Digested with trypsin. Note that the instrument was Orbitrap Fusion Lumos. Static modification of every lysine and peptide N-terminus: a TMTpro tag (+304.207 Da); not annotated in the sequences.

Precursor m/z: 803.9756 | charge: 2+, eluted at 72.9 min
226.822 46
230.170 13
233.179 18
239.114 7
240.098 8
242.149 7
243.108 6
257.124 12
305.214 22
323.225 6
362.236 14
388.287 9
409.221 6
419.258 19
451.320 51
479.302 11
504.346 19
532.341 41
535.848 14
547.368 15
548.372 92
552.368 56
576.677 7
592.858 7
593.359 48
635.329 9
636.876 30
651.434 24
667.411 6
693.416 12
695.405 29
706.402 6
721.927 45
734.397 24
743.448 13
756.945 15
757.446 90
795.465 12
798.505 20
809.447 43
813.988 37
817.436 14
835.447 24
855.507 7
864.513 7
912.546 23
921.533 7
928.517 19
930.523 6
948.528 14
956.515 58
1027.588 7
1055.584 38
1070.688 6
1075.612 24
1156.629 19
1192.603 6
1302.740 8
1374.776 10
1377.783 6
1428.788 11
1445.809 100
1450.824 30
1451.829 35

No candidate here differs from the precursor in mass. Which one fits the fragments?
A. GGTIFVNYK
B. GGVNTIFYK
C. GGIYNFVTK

Pick C, GGIYNFVTK. Matched b and y ion counts: 4 for A, 4 for B and 14 for C.

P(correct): 99%
Peak annotations: y(1) at 451.320, y(2) at 552.368, y(3) at 651.434, y(4) at 798.505, y(5) at 912.546, y(6) at 1075.612, b(1) at 362.236, b(2) at 419.258, b(3) at 532.341, b(4) at 695.405, b(5) at 809.447, b(6) at 956.515, b(7) at 1055.584, b(8) at 1156.629, a(3) at 504.346, a(4) at 667.411, a(6) at 928.517, a(7) at 1027.588, prec-NH3++ at 795.465, cleaved tag at 305.214